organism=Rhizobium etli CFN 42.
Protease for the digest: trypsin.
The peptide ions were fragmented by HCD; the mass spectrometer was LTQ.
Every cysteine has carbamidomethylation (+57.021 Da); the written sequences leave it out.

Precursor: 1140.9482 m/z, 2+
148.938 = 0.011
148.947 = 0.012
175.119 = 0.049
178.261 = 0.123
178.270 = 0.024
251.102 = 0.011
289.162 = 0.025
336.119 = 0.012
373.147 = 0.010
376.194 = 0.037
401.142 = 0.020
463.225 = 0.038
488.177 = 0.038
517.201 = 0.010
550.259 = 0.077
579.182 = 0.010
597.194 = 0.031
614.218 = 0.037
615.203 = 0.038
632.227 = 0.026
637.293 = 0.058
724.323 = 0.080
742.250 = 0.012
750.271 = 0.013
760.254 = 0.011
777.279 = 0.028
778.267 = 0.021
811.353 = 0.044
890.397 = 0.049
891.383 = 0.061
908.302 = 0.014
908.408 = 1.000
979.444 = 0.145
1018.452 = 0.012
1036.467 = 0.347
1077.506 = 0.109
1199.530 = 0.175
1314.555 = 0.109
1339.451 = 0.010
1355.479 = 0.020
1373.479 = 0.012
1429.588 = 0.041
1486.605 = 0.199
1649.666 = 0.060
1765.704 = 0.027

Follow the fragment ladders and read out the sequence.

Precursor m/z 1140.9482 at 2+ works out to 2279.882 Da neutral mass.

y series | from C-terminus | start H2O + H+ (19.018):
y1 175.119: +156.101 = R
y2 289.162: +114.043 = N
y3 376.194: +87.032 = S
y4 463.225: +87.031 = S
y5 550.259: +87.034 = S
y6 637.293: +87.034 = S
y7 724.323: +87.030 = S
y8 811.353: +87.030 = S
y9 908.408: +97.055 = P
y10 979.444: +71.036 = A
y11 1036.467: +57.023 = G
y12 1199.530: +163.063 = Y
y13 1314.555: +115.025 = D
y14 1429.588: +115.033 = D
y15 1486.605: +57.017 = G
y16 1649.666: +163.061 = Y
Beyond the last y ion, up to the whole peptide (MH+): 631.22 = a gap that this step does not resolve

Reading the b ions from the N-terminus, with a proton (1.007) as the start:
b(n) 517.201: +516.194 = a gap that this step does not resolve
b(n) 632.227: +115.026 = D
b(n) 1373.479: +741.252 = a gap that this step does not resolve

Partial sequence: [516.194 Da]DYGDDYGAPSSSSSSNR.

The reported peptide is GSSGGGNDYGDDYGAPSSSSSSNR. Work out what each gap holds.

The gap of 516.194 is GSSGGGN, calculated 516.193.
Its calculated mass is 2279.880 Da, and the precursor gives 2279.882.

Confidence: secure
Ions assigned: y1 at 175.12, y2 at 289.16, y3 at 376.19, y4 at 463.23, y5 at 550.26, y6 at 637.29, y7 at 724.32, y8 at 811.35, y9 at 908.41, y10 at 979.44, y11 at 1036.47, y12 at 1199.53, y13 at 1314.56, y14 at 1429.59, y15 at 1486.61, y16 at 1649.67, b7 at 517.20, b8 at 632.23, b15 at 1373.48, y9-H2O at 890.40, y9-NH3 at 891.38, y11-H2O at 1018.45, b8-H2O at 614.22, b8-NH3 at 615.20, b9-H2O at 777.28, b9-NH3 at 778.27, b15-H2O at 1355.48, internal-DYG at 336.12